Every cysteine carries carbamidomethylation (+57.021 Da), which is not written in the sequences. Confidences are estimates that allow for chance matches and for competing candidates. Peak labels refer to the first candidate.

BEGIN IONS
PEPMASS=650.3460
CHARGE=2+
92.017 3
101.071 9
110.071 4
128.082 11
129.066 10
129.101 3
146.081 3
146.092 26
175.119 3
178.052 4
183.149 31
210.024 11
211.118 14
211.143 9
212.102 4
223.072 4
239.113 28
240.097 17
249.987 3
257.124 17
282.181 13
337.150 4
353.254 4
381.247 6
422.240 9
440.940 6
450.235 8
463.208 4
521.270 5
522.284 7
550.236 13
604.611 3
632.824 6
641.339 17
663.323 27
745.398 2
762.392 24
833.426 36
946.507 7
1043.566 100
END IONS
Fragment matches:
| m/z | ion |
|---|---|
| 175.119 | y1 |
| 463.208 | y3 |
| 550.236 | y4 |
| 663.323 | y5 |
| 762.392 | y6 |
| 833.426 | y7 |
| 946.507 | y8 |
| 1043.566 | y9 |
| 522.284 | y9++ |
| 257.124 | b2 |
| 239.113 | b2-H2O |
| 240.097 | b2-NH3 |
| 337.150 | b3-NH3 |
| 450.235 | b4-NH3 |
| 521.270 | b5-NH3 |
| 101.071 | a1 |
| 641.339 | precursor-H2O++ |
| 183.149 | internal PL-CO |
| 211.143 | internal PL |
| 282.181 | internal PLA |
| 381.247 | internal PLAV |
ID: QQPLAVLSCQR
Assignment confidence: firm
Runners-up: n/a
Monoisotopic mass: 1298.6765 Da; Precursor error: +0.7 ppm; Bond coverage: 8 of 10; Measured neutral mass: 1298.677 Da

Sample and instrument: Organisms in this study: Leishmania tarentolae and Trypanosoma cruzi cruzi. Run on Q Exactive.